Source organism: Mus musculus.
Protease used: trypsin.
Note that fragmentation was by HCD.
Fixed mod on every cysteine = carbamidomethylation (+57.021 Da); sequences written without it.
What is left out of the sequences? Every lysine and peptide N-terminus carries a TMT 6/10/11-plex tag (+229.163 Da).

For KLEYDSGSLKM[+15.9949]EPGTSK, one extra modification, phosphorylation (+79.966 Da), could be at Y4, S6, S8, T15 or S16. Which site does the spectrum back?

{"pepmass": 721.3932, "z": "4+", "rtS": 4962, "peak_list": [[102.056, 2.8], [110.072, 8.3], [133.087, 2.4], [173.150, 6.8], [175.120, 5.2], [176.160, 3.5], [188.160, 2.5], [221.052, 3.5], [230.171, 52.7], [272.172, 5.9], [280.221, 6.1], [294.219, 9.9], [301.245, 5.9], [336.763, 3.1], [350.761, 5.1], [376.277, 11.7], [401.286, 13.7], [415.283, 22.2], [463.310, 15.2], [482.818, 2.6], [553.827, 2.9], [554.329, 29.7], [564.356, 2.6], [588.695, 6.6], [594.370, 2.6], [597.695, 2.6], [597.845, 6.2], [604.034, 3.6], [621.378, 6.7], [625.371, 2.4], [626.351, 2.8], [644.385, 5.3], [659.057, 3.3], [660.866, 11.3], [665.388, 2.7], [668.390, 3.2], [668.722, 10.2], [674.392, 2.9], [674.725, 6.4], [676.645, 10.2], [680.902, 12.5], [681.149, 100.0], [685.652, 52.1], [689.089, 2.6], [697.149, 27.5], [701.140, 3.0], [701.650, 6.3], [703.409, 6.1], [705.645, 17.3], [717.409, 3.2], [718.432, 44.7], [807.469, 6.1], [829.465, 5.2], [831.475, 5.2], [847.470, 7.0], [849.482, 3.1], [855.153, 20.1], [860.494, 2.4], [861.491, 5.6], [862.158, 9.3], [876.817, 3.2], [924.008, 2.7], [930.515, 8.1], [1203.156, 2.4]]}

What is seen for b_6^2+ at 597.845 and b_7^2+ at 626.351 fits S8 and does not fit S6. S8 accounts for b_5^2+ at 554.329, b_6^2+ at 597.845 and b_7^2+ at 626.351, which Y4 cannot do. The fragment evidence, y_4 at 621.378, y_5 at 718.432 and y_6 at 847.470, agrees with S8 but not with T15. The modification is assigned to S8: KLEYDSGS[+79.9663]LKM[+15.9949]EPGTSK.

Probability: 95%
What each peak is: [(102.06, "imm(E)"), (230.17, "whole tag"), (294.22, "b_1^2+"), (350.76, "b_2^2+"), (376.28, "y_1"), (415.28, "b_3^2+"), (463.31, "y_2"), (554.33, "b_5^2+"), (564.36, "y_3"), (597.85, "b_6^2+"), (621.38, "y_4"), (626.35, "b_7^2+"), (660.87, "b_8-98^2+"), (717.41, "b_9-98^2+"), (718.43, "y_5"), (829.47, "y_6-18"), (847.47, "y_6"), (930.52, "y_7-64")]